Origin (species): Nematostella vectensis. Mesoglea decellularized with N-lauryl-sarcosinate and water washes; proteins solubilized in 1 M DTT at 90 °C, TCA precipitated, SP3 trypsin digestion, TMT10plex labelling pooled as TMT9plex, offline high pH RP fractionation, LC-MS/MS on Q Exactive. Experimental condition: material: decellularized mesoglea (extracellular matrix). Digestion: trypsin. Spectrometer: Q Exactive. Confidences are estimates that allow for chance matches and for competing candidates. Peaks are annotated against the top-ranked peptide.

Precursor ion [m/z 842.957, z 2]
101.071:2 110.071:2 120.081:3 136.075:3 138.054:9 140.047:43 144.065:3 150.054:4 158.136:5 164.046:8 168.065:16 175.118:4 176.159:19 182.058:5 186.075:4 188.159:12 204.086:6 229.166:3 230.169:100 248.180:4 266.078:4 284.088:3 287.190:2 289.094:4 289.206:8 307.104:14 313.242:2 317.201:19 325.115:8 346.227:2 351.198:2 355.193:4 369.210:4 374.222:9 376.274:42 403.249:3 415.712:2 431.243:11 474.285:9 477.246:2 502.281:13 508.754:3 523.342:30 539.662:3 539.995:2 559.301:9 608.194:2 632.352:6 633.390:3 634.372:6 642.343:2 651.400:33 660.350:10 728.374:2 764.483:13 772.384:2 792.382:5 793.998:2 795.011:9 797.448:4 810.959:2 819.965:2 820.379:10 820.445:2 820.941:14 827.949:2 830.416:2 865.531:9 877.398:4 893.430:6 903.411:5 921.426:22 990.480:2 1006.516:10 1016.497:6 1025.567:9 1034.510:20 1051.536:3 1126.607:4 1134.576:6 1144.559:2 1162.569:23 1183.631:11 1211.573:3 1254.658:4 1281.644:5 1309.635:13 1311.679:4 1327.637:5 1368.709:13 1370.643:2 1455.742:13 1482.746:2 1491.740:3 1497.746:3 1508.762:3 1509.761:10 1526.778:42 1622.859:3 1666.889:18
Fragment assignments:
y(1): 376.274
y(2): 523.342
y(3): 651.400
y(4): 764.483
y(5): 865.531
y(6): 1025.567
y(7): 1126.607
y(8): 1183.631
y(9): 1254.658
y(10): 1311.679
y(11): 1368.709
b(1): 317.201
b(2): 374.222
b(3): 431.243
b(4): 502.281
b(5): 559.301
b(6): 660.350
b(7): 820.379
b(8): 921.426
b(9): 1034.510
b(10): 1162.569
b(11): 1309.635
y(3)-H2O: 633.390
y(3)-NH3: 634.372
b(6)-H2O: 642.343
b(8)-H2O: 903.411
b(9)-H2O: 1016.497
b(10)-H2O: 1144.559
a(1): 289.206
a(2): 346.227
a(3): 403.249
a(4): 474.285
a(6): 632.352
a(7): 792.382
a(8): 893.430
a(9): 1006.516
a(10): 1134.576
a(11): 1281.644
Q immonium: 101.071
F immonium: 120.081
tag ion: 230.169
Top hit: [TMT6plex]-SGGAGTC[Carbamidomethyl]TIQFK[TMT6plex] (prob. 0.99)
Molecular formula: C67[13C]8H123N17[15N]2O22S | Theoretical neutral mass: 1683.9020 Da | Bond coverage: 11 of 11 | Source protein: Exocyst complex component 2 (NEMVEDRAFT_v1g122745, A7SLF7) | Taxon: Nematostella vectensis | Neutral mass: 1683.899 Da